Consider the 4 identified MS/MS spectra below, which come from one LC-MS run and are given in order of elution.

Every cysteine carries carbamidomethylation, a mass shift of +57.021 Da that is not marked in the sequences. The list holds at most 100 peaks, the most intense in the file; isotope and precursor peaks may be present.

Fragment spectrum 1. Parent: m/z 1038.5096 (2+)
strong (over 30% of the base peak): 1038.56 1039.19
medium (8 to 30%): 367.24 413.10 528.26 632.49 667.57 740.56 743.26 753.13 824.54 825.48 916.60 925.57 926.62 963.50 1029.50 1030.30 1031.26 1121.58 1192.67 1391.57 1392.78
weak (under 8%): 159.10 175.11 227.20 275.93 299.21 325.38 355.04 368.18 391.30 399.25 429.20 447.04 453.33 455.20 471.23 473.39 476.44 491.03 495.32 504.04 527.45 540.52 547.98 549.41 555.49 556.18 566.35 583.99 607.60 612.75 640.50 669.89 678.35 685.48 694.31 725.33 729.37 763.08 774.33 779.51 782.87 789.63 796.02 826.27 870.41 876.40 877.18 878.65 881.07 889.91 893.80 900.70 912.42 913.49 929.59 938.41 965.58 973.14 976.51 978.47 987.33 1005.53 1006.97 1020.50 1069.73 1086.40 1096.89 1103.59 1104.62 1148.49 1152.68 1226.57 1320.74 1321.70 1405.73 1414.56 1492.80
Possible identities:
  LLAGTQTAQAGTSQGYDHTR | near certain
Modifications: none | Elemental formula: C86H138N28O32 | Matched intensity: 23%
Annotated peaks:
175.11 y1
413.10 y3
528.26 y4
876.40 y7
963.50 y8
1121.58 y10
1192.67 y11
1320.74 y12
1391.57 y13
1492.80 y14
889.91 y17++
925.57 y18++
227.20 b2
355.04 b4
685.48 b7
566.35 b6-H2O
938.41 b10-NH3
1029.50 precursor-H2O++
1321.70 y12 M+1

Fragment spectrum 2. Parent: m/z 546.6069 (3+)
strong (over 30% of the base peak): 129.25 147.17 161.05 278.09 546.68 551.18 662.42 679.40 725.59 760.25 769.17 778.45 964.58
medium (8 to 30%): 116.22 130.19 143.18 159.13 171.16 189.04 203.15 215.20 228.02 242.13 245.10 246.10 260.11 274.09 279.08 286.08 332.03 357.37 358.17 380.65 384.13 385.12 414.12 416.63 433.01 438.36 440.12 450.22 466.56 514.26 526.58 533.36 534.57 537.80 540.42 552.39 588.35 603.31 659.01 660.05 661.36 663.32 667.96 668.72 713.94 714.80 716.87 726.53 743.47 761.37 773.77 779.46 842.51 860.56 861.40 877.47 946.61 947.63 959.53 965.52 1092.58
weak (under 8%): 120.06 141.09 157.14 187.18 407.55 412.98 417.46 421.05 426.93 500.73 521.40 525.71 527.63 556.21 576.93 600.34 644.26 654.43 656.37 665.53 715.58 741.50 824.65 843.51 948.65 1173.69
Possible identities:
  TSDELKSVVQTGDMK | near certain
Modifications: none | Elemental formula: C67H116N18O27S | Matched intensity: 49% | Source protein: DUF305 domain-containing protein (BK022_13360, A0A1S1P4R1)
Annotated peaks:
147.17 y1
278.09 y2
450.22 y4
551.18 y5
679.40 y6
778.45 y7
877.47 y8
964.58 y9
1092.58 y10
603.31 y11++
667.96 y12++
725.59 y13++
769.17 y14++
189.04 b2
860.56 b8
959.53 b9
129.25 y1-H2O
260.11 y2-H2O
533.36 y5-H2O
661.36 y6-H2O
171.16 b2-H2O
286.08 b3-H2O
656.37 b6-H2O
161.05 a2
779.46 y7 M+1
861.40 b8 M+1
965.52 y9 M+1

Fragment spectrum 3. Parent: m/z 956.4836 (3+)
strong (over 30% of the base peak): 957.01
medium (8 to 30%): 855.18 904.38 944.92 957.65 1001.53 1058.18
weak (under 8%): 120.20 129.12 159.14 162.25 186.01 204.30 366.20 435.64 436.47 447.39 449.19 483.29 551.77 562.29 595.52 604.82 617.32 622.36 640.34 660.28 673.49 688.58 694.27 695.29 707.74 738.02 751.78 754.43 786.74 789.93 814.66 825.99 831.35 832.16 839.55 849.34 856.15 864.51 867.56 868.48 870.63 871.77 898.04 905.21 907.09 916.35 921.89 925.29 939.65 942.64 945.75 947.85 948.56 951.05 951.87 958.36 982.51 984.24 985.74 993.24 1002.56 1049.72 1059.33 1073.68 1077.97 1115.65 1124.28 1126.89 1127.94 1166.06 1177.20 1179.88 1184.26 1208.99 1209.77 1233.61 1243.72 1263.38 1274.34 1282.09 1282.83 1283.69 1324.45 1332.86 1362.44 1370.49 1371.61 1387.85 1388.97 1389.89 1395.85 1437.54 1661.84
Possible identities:
  TGFPVDHIIGGIWSGSEEDVRPAGSVGK | near certain
Modifications: none | Elemental formula: C127H195N35O41 | Matched intensity: 22%
Annotated peaks:
204.30 y2
447.39 y5
870.63 y9
985.74 y10
1243.72 y12
1387.85 y14
738.02 y15++
831.35 y16++
944.92 y19++
1282.09 y25++
855.18 y25+++
617.32 b6
754.43 b7
867.56 b8
604.82 b12++
1332.86 b26++
839.55 a8
120.20 imm(F)
868.48 b8 M+1
871.77 y9 M+1
1388.97 y14 M+1

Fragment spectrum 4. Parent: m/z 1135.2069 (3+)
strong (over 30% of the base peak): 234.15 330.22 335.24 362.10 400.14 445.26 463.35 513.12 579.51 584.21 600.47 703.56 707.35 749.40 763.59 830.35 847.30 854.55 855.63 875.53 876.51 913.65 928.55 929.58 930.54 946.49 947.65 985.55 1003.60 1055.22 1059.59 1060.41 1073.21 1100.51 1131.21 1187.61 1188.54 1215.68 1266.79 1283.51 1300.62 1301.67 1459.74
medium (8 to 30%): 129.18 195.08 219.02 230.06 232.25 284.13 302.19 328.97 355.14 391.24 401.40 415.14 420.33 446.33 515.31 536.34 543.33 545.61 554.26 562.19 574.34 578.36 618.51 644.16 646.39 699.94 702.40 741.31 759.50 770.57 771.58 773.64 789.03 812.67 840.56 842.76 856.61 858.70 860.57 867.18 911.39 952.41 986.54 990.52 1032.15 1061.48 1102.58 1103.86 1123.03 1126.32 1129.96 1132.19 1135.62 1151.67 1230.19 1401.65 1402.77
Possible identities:
  TGVNSLM[+15.9949]GVAPTAQDFVTQAVISDMFEDQTSK | very likely
Modifications: oxidation on M7 | Elemental formula: C145H231N37O53S2 | Matched intensity: 31% | Source protein: DUF305 domain-containing protein (BK022_13360, A0A1S1P4R1)
Annotated peaks:
234.15 y2
335.24 y3
463.35 y4
232.25 y4++
578.36 y5
707.35 y6
854.55 y7
985.55 y8
1100.51 y9
1187.61 y10
1300.62 y11
875.53 b9
946.49 b10
1215.68 b13
129.18 y1-H2O
554.26 b6-H2O
702.40 b7-NH3
1266.79 b25-H2O++
947.65 b10 M+1
986.54 y8 M+1
1188.54 y10 M+1
1301.67 y11 M+1

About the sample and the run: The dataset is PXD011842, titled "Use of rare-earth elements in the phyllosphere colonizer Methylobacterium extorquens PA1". The analysed material came from Methylorubrum extorquens PA1. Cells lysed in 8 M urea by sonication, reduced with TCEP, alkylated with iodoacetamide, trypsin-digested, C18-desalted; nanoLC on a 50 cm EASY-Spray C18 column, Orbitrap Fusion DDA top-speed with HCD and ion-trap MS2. Sample details: strain: PA1; material: bacterial cells; setting: in planta (Arabidopsis thaliana phyllosphere). The protease used was trypsin. Precursors were fragmented using HCD; instrument: Orbitrap Fusion. Fragments were measured at unit resolution, so match them within 0.5 m/z.